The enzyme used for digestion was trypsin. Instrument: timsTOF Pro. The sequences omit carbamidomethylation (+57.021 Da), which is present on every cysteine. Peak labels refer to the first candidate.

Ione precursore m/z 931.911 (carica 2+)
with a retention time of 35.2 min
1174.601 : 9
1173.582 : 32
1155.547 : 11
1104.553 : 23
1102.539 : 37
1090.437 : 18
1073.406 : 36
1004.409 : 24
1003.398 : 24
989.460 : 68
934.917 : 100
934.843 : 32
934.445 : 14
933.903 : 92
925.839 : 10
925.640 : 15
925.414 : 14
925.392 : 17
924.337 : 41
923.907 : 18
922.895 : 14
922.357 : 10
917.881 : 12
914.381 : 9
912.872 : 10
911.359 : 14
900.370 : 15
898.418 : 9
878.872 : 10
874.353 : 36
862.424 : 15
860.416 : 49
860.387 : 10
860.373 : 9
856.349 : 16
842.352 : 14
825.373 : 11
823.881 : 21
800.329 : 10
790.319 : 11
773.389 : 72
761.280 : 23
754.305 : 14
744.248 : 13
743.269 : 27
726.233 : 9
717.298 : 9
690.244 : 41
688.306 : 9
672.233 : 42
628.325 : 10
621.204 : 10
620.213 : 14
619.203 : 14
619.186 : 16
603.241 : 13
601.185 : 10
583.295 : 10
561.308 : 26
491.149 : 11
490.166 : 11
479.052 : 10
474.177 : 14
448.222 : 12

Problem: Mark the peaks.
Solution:
| m/z | ion |
|---|---|
| 773.389 | y6 |
| 989.460 | y8 |
| 860.416 | y7 |
| 672.233 | b7-H2O |
| 690.244 | b7 |
| 1102.539 | y9 |
| 874.353 | b9 |
| 1073.406 | b11-NH3 |
| 1173.582 | y10 |
| 743.269 | b8-H2O |
| 561.308 | y4 |
| 1004.409 | b10 M+1 |
| 1003.398 | b10 |
| 761.280 | b8 |
| 823.881 | y15^2+ |
| 1090.437 | b11 |
| 856.349 | b9-H2O |
| 619.203 | b6 |
| 922.895 | precursor-H2O^2+ |
| 744.248 | b8-NH3 |
| 448.222 | y3 |
| 1155.547 | y10-H2O |
| 491.149 | b5 |
| 601.185 | b6-H2O |

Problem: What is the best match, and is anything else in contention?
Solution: ESCGGQAAIESPN[+0.9840]LCLR
Certainty: almost certain, 98%